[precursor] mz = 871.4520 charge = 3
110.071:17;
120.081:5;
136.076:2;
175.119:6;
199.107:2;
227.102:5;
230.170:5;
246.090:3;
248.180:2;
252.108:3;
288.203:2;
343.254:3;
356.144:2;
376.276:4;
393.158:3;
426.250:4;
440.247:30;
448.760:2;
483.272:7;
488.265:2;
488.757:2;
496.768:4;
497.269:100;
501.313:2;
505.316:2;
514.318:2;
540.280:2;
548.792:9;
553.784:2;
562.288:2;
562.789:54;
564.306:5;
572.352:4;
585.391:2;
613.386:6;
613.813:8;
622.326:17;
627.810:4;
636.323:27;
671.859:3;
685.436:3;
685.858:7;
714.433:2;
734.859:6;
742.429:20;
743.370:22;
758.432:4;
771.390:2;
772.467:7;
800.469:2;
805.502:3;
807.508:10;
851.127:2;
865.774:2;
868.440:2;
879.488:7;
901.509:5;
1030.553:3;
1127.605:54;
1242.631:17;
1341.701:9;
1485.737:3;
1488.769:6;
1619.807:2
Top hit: (tmt)-INGVEHNMFVDPEESLANVLR
ID confidence: confident
Also possible: none found
Modifications: a TMT 6/10/11-plex tag on the N-terminus; Molecular formula: C111[13C]4H183N30[15N]O36S; Precursor mass error: +2.8 ppm; Intensity explained: 83%; Bond coverage: 18 of 20; Cleavage: one end was not made by the enzyme; Order taken from the database: N2-G3, N18-V19
Matched peaks:
m/z 110.071: Imm-H
m/z 120.081: Imm-F
m/z 175.119: y1
m/z 199.107: int. PE-CO
m/z 227.102: int. PE
m/z 230.170: cleaved tag
m/z 246.090: int. NM
m/z 252.108: int. HN
m/z 288.203: y2
m/z 343.254: b1
m/z 356.144: int. PEE
m/z 393.158: int. NMF
m/z 440.247: b6^2
m/z 488.265: b7-H2O^2
m/z 488.757: b7-NH3^2
m/z 497.269: b7^2
m/z 501.313: y4
m/z 514.318: b3
m/z 553.784: b8-H2O^2
m/z 562.789: b8^2
m/z 564.306: y10^2
m/z 572.352: y5
m/z 585.391: a4
m/z 613.386: b4
m/z 627.810: b9-NH3^2
m/z 636.323: b9^2
m/z 685.436: y6
m/z 685.858: b10^2
m/z 714.433: a5
m/z 734.859: b11-NH3^2
m/z 742.429: b5
m/z 743.370: b11^2
m/z 772.467: y7
m/z 865.774: prec-NH3^3
m/z 879.488: b6
m/z 901.509: y8
m/z 1030.553: y9
m/z 1127.605: y10
m/z 1242.631: y11
m/z 1341.701: y12
m/z 1485.737: b11
m/z 1488.769: y13
m/z 1619.807: y14

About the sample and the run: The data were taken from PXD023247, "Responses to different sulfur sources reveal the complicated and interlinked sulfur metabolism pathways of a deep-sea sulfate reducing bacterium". The sample was sourced from Oceanidesulfovibrio marinus. Enzyme: trypsin. MS2 spectra: HCD, acquired on Q Exactive Plus.